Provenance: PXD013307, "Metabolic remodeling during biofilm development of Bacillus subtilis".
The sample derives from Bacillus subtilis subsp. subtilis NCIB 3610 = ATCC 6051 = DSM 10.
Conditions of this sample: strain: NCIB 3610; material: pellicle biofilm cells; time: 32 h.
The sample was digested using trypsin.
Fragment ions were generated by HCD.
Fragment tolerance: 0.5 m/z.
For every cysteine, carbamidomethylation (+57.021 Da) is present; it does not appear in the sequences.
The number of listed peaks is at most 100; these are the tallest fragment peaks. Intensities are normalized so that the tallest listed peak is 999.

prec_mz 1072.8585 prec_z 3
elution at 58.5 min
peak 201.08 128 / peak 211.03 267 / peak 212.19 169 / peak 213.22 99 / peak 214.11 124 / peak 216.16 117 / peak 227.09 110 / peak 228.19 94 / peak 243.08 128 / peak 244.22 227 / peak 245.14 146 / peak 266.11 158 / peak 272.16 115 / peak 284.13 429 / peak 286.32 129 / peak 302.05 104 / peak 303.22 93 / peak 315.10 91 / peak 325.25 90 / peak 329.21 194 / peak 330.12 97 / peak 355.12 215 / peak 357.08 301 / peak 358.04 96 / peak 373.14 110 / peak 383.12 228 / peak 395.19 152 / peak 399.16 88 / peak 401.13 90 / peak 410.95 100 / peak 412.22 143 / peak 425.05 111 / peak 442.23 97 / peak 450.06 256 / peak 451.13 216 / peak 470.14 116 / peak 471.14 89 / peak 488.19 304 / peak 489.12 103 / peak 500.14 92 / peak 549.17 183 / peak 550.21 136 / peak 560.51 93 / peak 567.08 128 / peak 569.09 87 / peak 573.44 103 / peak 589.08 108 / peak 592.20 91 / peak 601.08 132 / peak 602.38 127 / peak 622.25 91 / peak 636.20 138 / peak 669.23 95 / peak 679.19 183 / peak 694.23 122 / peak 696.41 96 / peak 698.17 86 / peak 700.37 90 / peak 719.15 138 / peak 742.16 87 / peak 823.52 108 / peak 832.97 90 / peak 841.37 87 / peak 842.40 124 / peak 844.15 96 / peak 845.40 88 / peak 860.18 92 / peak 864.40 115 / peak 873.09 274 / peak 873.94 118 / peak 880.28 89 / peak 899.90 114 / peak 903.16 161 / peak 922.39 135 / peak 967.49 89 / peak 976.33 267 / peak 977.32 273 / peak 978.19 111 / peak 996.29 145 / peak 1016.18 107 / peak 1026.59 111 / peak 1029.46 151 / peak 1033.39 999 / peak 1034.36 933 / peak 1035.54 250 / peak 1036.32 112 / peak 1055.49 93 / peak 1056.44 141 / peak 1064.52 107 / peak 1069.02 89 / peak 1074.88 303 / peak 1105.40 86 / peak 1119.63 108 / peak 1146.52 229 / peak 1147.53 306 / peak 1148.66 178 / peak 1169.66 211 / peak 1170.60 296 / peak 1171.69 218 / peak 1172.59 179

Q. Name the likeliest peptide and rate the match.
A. {"AGDLMIITDHINFM[+15.9949]GTNPLIGPNEADFGAR": 0.99}

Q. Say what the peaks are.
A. y10 1033.39; b5 488.19; b4 357.08; y9 976.33; y11 1146.52; b22++ 1169.66; y6 636.20; b5-H2O 470.14; b15++ 823.52; b5 13C 489.12; b4 13C 358.04

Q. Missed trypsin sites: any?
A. Zero missed sites.

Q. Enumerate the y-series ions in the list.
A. y6, y9, y10 and y11.

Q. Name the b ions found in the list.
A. b4, b5, b15 and b22.

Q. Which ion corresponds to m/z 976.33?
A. m/z 976.33 represents y9, namely the last 9 residues (PNEADFGAR), charge 1+.